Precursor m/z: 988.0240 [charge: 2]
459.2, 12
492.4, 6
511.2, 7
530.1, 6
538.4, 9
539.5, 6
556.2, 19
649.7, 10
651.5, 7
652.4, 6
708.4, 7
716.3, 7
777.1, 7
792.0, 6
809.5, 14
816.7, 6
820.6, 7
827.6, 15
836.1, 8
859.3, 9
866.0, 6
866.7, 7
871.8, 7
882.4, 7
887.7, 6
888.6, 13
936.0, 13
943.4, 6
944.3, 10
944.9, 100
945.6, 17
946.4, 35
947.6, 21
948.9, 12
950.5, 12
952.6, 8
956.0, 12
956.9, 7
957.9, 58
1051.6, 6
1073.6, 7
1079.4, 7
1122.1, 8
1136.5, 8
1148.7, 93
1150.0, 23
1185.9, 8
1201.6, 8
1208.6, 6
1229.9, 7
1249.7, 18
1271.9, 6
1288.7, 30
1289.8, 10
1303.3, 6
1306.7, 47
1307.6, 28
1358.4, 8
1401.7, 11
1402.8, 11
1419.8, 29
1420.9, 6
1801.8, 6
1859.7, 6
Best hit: LITEVIGTPTDDDLGFIR
Confidence: 0.90
Modifications: none; Molecular formula: C88H143N21O30; Calculated monoisotopic mass: 1974.0310 Da; Explained intensity: 38%
Fragment ions:
1148.7  y10
1306.7  y12
1288.7  y12-H2O
1419.8  y13
1307.6  y12 isotope
1249.7  y11
827.6  b8
809.5  b8-H2O
950.5  y8
1401.7  y13-H2O
1289.8  y12-H2O isotope
538.4  b5-H2O
651.5  b6-H2O
708.4  b7-H2O
1420.9  y13 isotope
866.0  y16-H2O++
492.4  y4
1051.6  y9

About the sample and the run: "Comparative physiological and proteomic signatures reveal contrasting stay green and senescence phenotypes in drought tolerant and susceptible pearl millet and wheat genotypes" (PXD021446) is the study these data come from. Species listed for the study: Triticum aestivum and [Pennisetum] glaucum subsp. monodii. Sample details: extract: total protein, SDS-PAGE pre-fractionated, in-gel tryptic digest. The protease used was trypsin. The spectra come from LTQ Orbitrap Elite, and fragmentation was by CID. MS2 resolution: low (0.5 m/z tolerance).